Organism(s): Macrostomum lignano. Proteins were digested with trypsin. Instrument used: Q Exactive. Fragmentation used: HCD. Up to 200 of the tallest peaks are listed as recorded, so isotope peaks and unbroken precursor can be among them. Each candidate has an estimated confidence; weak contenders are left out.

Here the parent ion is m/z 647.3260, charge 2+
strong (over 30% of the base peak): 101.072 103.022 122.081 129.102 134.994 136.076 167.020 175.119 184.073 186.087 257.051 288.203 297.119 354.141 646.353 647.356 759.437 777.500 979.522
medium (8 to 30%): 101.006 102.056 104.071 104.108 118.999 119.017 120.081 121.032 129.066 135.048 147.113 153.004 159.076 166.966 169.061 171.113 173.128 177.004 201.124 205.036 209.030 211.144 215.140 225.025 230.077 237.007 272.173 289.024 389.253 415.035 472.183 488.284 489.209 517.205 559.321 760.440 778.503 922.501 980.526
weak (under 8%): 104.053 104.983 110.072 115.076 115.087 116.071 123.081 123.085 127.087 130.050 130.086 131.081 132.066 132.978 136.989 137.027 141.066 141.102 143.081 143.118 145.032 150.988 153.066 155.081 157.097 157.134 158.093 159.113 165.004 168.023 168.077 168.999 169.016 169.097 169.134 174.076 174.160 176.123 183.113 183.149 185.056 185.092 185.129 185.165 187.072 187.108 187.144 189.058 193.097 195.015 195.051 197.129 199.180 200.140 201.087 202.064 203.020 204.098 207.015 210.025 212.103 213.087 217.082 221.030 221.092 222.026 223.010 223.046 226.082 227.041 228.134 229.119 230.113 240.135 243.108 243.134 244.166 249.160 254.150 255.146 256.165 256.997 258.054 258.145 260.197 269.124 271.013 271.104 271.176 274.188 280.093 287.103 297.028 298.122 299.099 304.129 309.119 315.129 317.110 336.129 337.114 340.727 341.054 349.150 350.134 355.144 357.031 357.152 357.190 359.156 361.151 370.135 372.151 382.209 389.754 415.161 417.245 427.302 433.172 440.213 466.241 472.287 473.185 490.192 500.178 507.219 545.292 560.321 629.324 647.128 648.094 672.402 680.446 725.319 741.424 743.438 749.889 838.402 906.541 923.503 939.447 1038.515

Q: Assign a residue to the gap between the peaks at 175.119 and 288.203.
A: Here the gap is 113.084, a match for leucine or isoleucine (L/I) with its residue mass of 113.084.

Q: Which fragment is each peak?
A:
y1 +R	175.12
y2 +L	288.20
y3 +E	417.25
y4 +A	488.28
y5 +A	559.32
y7 +IS	759.44
y8 +Y	922.50
y9 +G	979.52
b2 +EG	187.07
b3 +Q	315.13
b4 +G	372.15
y1-NH3	158.09
y2-NH3	271.18
y6-NH3	629.32
y7-H2O	741.42
y10-H2O++	545.29
b2-H2O	169.06
b3-H2O	297.12
b4-H2O	354.14
b5-H2O	517.21
a1	102.06
a2	159.08
int SAA-H2O	212.10
int SAA	230.11
int GQG	243.11
int QGY	349.15
int SAAE	359.16
imm Q	101.07
imm Y	136.08
y1 isotope	176.12
b3-H2O isotope	298.12
b4-H2O isotope	355.14
y5 isotope	560.32
y7 isotope	760.44
y8 isotope	923.50
y9 isotope	980.53

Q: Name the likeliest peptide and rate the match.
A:
1. EGQGYISAAELR (confidence 0.99)

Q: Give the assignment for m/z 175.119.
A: The peak at m/z 175.119 is the ion y1, which here means the last residue (R), charge 1+.